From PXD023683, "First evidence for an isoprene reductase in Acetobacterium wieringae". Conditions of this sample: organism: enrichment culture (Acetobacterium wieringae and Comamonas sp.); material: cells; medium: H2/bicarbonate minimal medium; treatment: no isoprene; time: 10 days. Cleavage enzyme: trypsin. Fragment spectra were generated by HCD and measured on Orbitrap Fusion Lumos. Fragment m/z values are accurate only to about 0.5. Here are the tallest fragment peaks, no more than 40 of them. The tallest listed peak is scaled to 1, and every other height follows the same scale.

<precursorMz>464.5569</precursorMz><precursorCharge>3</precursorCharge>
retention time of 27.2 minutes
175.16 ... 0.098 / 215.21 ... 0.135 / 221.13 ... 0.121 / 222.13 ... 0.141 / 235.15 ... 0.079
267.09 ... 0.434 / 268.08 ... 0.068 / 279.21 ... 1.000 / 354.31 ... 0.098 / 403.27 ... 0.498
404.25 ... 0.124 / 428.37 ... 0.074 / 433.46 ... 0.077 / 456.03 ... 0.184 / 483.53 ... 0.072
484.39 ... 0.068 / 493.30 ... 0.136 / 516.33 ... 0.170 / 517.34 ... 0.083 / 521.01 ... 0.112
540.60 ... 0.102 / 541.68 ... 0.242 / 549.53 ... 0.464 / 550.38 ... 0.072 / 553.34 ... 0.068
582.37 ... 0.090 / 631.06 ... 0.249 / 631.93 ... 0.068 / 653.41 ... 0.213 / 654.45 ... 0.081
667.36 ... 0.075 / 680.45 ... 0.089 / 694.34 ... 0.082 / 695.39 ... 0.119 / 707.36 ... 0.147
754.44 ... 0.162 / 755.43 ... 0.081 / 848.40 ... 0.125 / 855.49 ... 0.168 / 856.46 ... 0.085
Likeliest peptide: MYGGQTTHIPMR
How sure: near certain, 99%
Chemical formula: C59H94N18O17S2 | Order not fixed by the main ion series: G4-Q5, P10-M11
Peak labels: 175.16 is y1; 267.09 is a2; 403.27 is y3; 404.25 is y3 M+1; 428.37 is y7^2; 483.53 is y8-H2O^2; 516.33 is y4; 521.01 is y9^2; 549.53 is y10^2; 631.06 is y11^2; 653.41 is y5; 654.45 is y5 M+1; 754.44 is y6; 755.43 is y6 M+1; 855.49 is y7; 856.46 is y7 M+1